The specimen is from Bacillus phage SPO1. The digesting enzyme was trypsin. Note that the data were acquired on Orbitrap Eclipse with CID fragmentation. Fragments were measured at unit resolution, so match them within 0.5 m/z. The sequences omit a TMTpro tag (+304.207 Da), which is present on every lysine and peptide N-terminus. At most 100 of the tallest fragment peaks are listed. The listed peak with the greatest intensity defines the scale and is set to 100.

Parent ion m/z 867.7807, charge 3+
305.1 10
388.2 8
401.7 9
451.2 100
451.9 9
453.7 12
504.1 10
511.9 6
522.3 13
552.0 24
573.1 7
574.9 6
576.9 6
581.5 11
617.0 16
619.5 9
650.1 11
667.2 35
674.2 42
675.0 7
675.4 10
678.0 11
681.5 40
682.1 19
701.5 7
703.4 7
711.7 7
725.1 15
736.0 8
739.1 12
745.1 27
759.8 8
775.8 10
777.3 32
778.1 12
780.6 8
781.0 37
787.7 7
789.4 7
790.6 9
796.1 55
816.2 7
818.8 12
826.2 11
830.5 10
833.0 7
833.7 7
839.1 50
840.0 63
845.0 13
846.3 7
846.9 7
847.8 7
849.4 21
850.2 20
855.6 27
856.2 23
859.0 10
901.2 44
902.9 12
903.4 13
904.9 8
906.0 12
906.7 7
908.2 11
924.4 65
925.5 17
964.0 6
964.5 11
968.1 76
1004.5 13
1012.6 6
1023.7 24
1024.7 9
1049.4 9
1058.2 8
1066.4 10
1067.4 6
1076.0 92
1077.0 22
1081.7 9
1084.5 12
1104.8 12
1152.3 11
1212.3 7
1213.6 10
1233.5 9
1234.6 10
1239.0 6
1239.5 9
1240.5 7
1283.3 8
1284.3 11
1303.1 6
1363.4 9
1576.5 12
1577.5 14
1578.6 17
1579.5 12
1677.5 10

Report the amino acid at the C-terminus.
Residue: lysine (K).

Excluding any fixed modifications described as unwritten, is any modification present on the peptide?
Yes. What should be reported: oxidation on M8.

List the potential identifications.
1. AQAVAGVM[Oxidation]GGAESEVQEDTK, probability 0.99

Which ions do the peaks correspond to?
  451.2 y1
  504.1 b2
  552.0 y2
  576.9 y7++
  581.5 b10++
  617.0 b11++
  650.1 y3-NH3
  667.2 y3
  674.2 b4
  675.0 b4 iso1
  681.5 b12++
  725.1 b13++
  777.3 y12++
  781.0 b14-H2O++
  796.1 y4
  839.1 b15++
  901.2 b7
  903.4 b16++
  924.4 y5
  925.5 y5 iso1
  964.5 y16++
  968.1 b17++
  1049.4 y18++
  1076.0 b19++
  1152.3 y7
  1233.5 b11
  1239.5 y8
  1240.5 y8 iso1
  1578.6 b14
  1579.5 b14 iso1
  1677.5 b15